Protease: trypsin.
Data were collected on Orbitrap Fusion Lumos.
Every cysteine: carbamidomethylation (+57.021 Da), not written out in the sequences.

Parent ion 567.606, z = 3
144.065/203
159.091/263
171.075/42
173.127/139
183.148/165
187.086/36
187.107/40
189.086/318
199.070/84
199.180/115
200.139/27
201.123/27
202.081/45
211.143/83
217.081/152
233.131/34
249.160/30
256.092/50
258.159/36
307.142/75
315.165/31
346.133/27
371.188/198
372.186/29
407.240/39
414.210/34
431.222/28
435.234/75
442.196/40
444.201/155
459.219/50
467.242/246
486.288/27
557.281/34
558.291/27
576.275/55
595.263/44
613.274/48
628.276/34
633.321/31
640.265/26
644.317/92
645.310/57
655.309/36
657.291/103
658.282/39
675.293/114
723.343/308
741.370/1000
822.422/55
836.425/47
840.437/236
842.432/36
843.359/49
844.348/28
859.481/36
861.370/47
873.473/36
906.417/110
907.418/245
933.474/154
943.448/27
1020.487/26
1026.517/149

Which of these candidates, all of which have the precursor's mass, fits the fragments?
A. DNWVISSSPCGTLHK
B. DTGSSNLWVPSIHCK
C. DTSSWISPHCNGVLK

B, sequence DTGSSNLWVPSIHCK.

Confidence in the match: confident, 99%
Fragment ions: {"y6": 741.37, "a2": 189.09, "imm(W)": 159.09, "y7": 840.44, "y6^2": 371.19, "y3": 444.20, "b2": 217.08, "y8": 1026.52, "SI-CO internal": 173.13, "b7": 675.29, "y5": 644.32, "b2-H2O": 199.07, "y2": 307.14, "PSIH internal": 435.23, "y7-H2O": 822.42, "b3-H2O": 256.09, "b8-H2O": 843.36, "b8": 861.37, "SN internal": 202.08, "PSIHC internal": 595.26, "NLW internal": 414.21, "y4": 557.28, "SNL internal": 315.17, "b8-NH3": 844.35, "SI internal": 201.12, "GSSN internal": 346.13}